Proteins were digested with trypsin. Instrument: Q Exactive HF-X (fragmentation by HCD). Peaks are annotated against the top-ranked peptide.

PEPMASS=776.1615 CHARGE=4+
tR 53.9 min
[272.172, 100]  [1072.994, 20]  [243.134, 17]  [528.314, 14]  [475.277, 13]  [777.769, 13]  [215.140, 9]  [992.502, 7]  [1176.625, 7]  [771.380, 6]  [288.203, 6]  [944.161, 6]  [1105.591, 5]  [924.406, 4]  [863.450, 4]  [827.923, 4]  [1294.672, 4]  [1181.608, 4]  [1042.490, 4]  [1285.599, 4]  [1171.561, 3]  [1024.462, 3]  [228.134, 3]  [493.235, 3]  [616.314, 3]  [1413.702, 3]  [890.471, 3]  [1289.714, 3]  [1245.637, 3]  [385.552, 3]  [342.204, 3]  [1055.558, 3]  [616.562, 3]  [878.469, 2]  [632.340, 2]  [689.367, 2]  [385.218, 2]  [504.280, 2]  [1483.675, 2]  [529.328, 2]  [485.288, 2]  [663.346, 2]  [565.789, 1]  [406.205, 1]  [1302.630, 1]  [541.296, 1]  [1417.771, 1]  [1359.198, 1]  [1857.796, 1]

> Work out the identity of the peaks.
m/z 215.140: a2
m/z 228.134: internal VQ
m/z 243.134: b2
m/z 272.172: y2
m/z 342.204: b3
m/z 504.280: internal LNYL
m/z 541.296: b5
m/z 632.340: y11^2+
m/z 663.346: y5
m/z 771.380: b13^2+
m/z 827.923: b14^2+
m/z 863.450: b15^2+
m/z 890.471: y7
m/z 944.161: b25^3+
m/z 1105.591: y9
m/z 1171.561: b10
m/z 1285.599: b11
m/z 1413.702: b12

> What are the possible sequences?
LEVQATDREENKQIALGTSKLNYLDPR 99%

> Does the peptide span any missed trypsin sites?
The enzyme failed to cut after R8, K12 and K20, giving a count of 3.

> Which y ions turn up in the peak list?
y2, y5, y7, y9 and y11.

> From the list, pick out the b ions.
b2, b3, b5, b10, b11, b12, b13, b14, b15 and b25.